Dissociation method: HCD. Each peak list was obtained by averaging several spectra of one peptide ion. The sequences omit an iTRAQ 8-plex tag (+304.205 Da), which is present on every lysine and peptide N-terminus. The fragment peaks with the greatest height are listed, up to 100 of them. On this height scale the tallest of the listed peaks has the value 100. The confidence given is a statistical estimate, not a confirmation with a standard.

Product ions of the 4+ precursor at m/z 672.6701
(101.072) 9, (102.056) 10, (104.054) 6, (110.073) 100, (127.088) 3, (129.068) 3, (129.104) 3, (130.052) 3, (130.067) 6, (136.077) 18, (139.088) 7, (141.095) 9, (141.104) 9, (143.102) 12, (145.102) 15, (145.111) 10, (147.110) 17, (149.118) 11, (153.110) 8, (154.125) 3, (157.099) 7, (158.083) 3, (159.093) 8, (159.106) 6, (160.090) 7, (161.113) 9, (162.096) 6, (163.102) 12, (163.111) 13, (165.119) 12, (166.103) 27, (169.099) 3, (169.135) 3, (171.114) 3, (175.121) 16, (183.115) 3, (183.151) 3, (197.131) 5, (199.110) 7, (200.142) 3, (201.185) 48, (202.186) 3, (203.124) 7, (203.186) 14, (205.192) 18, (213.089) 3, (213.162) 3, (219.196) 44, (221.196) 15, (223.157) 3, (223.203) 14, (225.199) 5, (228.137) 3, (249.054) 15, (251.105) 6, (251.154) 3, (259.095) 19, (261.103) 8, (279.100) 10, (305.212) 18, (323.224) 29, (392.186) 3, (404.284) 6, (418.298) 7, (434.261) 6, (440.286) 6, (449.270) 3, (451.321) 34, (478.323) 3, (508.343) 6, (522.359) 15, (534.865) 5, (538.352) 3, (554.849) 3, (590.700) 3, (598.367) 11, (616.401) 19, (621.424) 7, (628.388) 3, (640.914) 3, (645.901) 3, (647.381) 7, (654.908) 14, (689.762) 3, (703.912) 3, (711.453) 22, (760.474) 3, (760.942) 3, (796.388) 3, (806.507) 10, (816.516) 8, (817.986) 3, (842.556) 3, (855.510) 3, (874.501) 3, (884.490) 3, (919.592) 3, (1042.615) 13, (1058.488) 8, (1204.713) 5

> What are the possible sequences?
EKLESLLPLHLGQVAK
Est. probability: 0.99

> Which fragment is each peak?
101.072 -> imm Q; 102.056 -> imm E; 110.073 -> imm H; 305.212 -> tag ion; 434.261 -> b1; 451.321 -> y1; 522.359 -> y2; 554.849 -> b4++; 598.367 -> b5++; 621.424 -> y3; 645.901 -> b6-H2O++; 654.908 -> b6++; 689.762 -> b13+++; 711.453 -> b7++; 806.507 -> y5; 816.516 -> b9++; 919.592 -> y6

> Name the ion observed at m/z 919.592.
m/z 919.592 represents y6, namely the last 6 residues (LGQVAK), charge 1+.

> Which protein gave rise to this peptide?
Siroheme synthase (cysG, P0AEA8), residues 141 to 156.

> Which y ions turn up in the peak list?
y1, y2, y3, y5 and y6.

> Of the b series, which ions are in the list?
b1, b4, b5, b6, b7, b9 and b13.